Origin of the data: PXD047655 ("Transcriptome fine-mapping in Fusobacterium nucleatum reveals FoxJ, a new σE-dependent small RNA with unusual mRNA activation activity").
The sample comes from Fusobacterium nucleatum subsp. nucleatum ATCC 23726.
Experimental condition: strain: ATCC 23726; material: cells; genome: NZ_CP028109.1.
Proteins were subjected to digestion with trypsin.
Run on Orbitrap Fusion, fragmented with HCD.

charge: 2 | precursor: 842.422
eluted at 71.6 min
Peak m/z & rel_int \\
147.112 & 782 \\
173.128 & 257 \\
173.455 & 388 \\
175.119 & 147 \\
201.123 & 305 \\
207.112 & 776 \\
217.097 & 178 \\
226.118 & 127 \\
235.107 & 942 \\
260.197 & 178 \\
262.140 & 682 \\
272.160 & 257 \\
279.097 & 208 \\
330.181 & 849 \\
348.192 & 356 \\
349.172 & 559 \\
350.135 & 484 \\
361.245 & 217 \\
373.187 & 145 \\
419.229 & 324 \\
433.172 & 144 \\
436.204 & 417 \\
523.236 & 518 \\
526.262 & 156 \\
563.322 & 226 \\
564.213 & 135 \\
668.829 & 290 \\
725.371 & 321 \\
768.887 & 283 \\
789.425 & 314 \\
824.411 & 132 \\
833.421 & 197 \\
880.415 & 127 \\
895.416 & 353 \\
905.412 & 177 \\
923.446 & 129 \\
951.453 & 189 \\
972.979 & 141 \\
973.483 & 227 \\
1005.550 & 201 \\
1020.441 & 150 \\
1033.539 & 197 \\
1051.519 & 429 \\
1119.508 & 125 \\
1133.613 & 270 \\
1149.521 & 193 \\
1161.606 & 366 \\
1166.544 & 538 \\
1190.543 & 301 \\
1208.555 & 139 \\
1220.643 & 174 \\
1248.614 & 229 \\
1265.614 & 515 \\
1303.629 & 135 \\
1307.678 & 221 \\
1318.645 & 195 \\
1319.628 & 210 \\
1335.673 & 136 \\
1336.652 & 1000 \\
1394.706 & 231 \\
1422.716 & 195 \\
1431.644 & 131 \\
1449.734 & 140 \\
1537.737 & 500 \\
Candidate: FSIAVDRPFQSSSDK
ID confidence: 99%
Not ruled out: -
Mods: none; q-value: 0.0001; From protein: Single-stranded DNA-binding protein (ssb, Q8RE26); Residues: 28-42; Neutral mass: 1682.829 Da; Stretches of unproven order: P8-F9
Explained peaks:
y1	147.112
y2	262.140
y3	349.172
y4	436.204
y5	523.236
y8	895.416
y9	1051.519
y9^2+	526.262
y10	1166.544
y11	1265.614
y12	1336.652
y12^2+	668.829
y13	1449.734
y13^2+	725.371
y14^2+	768.887
b2	235.107
b3	348.192
b4	419.229
b7	789.425
b9	1033.539
b10	1161.606
b12	1335.673
b14	1537.737
y10-NH3	1149.521
y12-NH3	1319.628
b2-H2O	217.097
b3-H2O	330.181
b12-NH3	1318.645
a2	207.112
a9	1005.550
a10	1133.613
a12	1307.678
precursor-H2O^2+	833.421
int SI-CO	173.128
int SI	201.123
int SIA	272.160
int PFQ	373.187